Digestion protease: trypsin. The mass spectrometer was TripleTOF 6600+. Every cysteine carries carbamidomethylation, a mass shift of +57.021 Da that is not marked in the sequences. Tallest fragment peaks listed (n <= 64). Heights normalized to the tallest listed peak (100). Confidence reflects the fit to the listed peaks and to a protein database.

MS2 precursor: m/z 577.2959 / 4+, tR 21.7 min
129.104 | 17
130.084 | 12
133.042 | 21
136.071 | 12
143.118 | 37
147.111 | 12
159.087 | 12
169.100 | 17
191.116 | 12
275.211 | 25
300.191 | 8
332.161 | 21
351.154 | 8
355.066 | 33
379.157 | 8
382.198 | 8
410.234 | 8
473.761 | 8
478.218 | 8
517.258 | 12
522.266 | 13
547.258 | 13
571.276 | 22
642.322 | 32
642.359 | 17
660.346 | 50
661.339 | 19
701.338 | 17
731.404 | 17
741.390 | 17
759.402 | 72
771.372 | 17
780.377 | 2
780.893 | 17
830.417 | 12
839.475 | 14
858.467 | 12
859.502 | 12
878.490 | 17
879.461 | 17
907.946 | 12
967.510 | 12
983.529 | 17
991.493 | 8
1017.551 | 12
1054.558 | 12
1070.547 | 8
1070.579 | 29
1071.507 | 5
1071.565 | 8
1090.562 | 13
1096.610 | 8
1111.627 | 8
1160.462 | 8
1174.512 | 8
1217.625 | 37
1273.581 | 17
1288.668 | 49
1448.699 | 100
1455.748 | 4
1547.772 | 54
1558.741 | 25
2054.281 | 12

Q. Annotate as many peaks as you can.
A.
- 147.111: y1 +K
- 275.211: y2 +K
- 839.475: y7
- 983.529: y9 +GS
- 1070.547: y10 +S
- 1217.625: y11 +F
- 1288.668: y12 +A
- 1448.699: y13 +C
- 1547.772: y14 +V
- 169.100: b2 +AP
- 332.161: b3 +Y
- 547.258: b6 +AGS
- 660.346: b7 +L
- 759.402: b8 +V
- 858.467: b9 +V
- 129.104: y1-H2O
- 130.084: y1-NH3
- 642.322: b7-H2O
- 741.390: b8-H2O
- 1071.507: b21-H2O 2+
- 300.191: internal SLV
- 133.042: immonium C(cam)

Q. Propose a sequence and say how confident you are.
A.
* APYAGSLVVCAFSGSHQDAIKK [0.98]

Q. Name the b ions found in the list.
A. b2, b3, b6, b7, b8 and b9.

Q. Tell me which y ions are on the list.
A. y1, y2, y7, y9, y10, y11, y12, y13 and y14.

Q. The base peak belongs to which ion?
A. The peak at m/z 1448.699 is assigned to y13, which represents the last 13 residues (CAFSGSHQDAIKK), charge 1+.